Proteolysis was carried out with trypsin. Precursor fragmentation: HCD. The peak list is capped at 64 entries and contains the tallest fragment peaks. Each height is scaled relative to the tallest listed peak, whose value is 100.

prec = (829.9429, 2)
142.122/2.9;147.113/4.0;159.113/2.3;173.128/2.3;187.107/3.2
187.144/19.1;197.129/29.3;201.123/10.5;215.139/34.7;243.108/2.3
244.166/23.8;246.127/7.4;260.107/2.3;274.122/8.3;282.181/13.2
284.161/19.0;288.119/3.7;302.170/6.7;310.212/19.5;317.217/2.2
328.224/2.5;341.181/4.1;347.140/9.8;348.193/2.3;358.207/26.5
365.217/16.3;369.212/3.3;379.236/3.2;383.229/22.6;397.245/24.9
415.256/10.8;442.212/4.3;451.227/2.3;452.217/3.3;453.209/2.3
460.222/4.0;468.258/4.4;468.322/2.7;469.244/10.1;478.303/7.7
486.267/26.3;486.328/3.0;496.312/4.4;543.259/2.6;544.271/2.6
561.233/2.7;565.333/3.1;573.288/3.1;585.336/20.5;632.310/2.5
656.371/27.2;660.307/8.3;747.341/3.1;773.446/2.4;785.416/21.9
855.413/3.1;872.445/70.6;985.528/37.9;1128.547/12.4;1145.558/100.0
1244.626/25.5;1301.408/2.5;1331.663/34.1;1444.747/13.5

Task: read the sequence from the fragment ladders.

The precursor sits at m/z 829.9429 with charge 2+, so the neutral mass is 1657.871 Da.

y series, C-terminal end first, starting from the mass of water plus a proton (19.018):
y1 147.113: +128.095 = K
y2 244.166: +97.053 = P
y3 358.207: +114.041 = N
y4 486.267: +128.060 = Q
y5 585.336: +99.069 = V
y6 656.371: +71.035 = A
y7 785.416: +129.045 = E
y8 872.445: +87.029 = S
y9 985.528: +113.083 = L/I
y10 1145.558: +160.030 = C(+57.02)
y11 1244.626: +99.068 = V
y12 1331.663: +87.037 = S
y13 1444.747: +113.084 = L/I
Delta mass, final y ion to intact peptide (MH+): 214.13 = a gap (could be L/I + T, in either order)

From a start of one proton (1.007), the b ions read from the N-terminal end:
b2 215.139: +214.132 = a gap (could be L/I + T, in either order)
b3 328.224: +113.085 = L/I
b4 415.256: +87.032 = S

Partial sequence: [214.132 Da]LSVC(cam)LSEAVQNPK. Read L as L or I.

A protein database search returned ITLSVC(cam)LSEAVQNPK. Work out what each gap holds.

- IT: calculated 214.132, observed 214.132
Total: 1657.871 Da calculated, 1657.871 Da from the precursor.

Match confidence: 0.99
Ions assigned:
- 147.113: y1
- 159.113: int SV-28
- 173.128: int LS-28
- 187.107: int SV
- 187.144: a2
- 197.129: b2-18
- 201.123: int LS
- 215.139: b2
- 243.108: int QN
- 244.166: y2
- 246.127: int C(cam)L-28
- 260.107: int VC(cam)
- 274.122: int C(cam)L
- 284.161: int TLS-18
- 288.119: int SEA
- 302.170: int TLS
- 310.212: b3-18
- 328.224: b3
- 341.181: y3-17
- 347.140: int SVC(cam)
- 358.207: y3
- 397.245: b4-18
- 415.256: b4
- 460.222: int LSVC(cam)
- 468.258: y4-18
- 469.244: y4-17
- 486.267: y4
- 496.312: b5-18
- 573.288: y10^2
- 585.336: y5
- 656.371: y6
- 785.416: y7
- 855.413: y8-17
- 872.445: y8
- 985.528: y9
- 1145.558: y10
- 1244.626: y11
- 1331.663: y12
- 1444.747: y13